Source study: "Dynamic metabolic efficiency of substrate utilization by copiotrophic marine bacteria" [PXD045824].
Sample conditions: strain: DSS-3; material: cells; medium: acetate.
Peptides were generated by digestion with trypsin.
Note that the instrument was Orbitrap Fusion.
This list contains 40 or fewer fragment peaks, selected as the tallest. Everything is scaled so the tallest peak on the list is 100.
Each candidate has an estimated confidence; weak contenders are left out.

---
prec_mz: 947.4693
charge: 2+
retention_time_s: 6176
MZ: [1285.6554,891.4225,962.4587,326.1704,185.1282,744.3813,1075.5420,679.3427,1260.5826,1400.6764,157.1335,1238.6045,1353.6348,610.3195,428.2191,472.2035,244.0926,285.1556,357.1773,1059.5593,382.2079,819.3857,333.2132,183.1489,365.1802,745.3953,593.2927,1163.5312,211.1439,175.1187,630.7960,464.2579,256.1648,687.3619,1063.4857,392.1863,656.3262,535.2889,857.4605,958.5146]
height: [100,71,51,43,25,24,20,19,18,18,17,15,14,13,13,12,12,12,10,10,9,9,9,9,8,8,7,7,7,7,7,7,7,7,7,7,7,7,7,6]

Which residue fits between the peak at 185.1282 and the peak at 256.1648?
Gap 71.0366: alanine (A), residue mass 71.0371.

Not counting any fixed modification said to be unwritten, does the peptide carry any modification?
Modifications to report: none.

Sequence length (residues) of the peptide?
Its length is 19 residues.

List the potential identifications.
ALAGDLDYLAPDGSAMSVK [99%]

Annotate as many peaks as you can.
333.2132 is y3, 464.2579 is y4, 535.2889 is y5, 679.3427 is y7, 891.4225 is y9, 962.4587 is y10, 1075.5420 is y11, 1238.6045 is y12, 1353.6348 is y13, 185.1282 is b2, 256.1648 is b3, 656.3262 is b7, 819.3857 is b8, 157.1335 is a2, 244.0926 is AGD internal, 357.1773 is LAGD internal
Probable second peptide in the scan: LGNPLDPETTIGPMANVR, 2+, precursor 947.99. Ions: 175.1187 is y1, 285.1556 is b3, 382.2079 is b4, 610.3195 is b6, 687.3619 is y6, 744.3813 is y7, 857.4605 is y8, 958.5146 is y9, 1059.5593 is y10, 1285.6554 is y12, 1400.6764 is y13